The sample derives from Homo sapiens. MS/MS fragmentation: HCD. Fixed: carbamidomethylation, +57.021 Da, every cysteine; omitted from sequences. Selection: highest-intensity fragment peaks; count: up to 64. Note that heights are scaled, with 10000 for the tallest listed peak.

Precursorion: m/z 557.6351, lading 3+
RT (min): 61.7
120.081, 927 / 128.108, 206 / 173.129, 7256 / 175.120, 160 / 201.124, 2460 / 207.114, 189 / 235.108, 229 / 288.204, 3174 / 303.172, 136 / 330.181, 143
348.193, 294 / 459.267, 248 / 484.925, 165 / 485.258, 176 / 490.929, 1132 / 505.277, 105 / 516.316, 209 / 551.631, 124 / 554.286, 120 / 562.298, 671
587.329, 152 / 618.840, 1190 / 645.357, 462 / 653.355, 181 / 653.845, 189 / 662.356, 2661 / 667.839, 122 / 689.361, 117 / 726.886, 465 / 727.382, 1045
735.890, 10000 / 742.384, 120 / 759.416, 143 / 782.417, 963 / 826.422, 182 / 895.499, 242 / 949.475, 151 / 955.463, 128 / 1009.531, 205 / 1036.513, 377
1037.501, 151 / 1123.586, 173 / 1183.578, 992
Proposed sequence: SIFSLNNLHELDLR (secure, 99%)
Modified residues: none
Elemental formula: C74H119N21O23
Calculated monoisotopic mass: 1669.8788 Da
Intensity explained: 90%
Bond coverage: 11 of 13
Source protein: Volume-regulated anion channel subunit LRRC8B (LRRC8B, Q6P9F7)
Species: Homo sapiens
Observed mass: 1669.883 Da
Order not shown by the fragments: S1-I2, L11-D12
Peak identities:
120.081 → immonium F
173.129 → a2
175.120 → y1
201.124 → b2
207.114 → internal-FS-CO
235.108 → internal-FS
288.204 → y2
330.181 → b3-H2O
348.193 → b3
490.929 → y12+++
505.277 → y8++
516.316 → y4
551.631 → p-H2O+++
562.298 → y9++
618.840 → y10++
645.357 → y5
653.355 → y11-H2O++
653.845 → y11-NH3++
662.356 → b6
726.886 → y12-H2O++
727.382 → y12-NH3++
735.890 → y12++
782.417 → y6
895.499 → y7
1123.586 → y9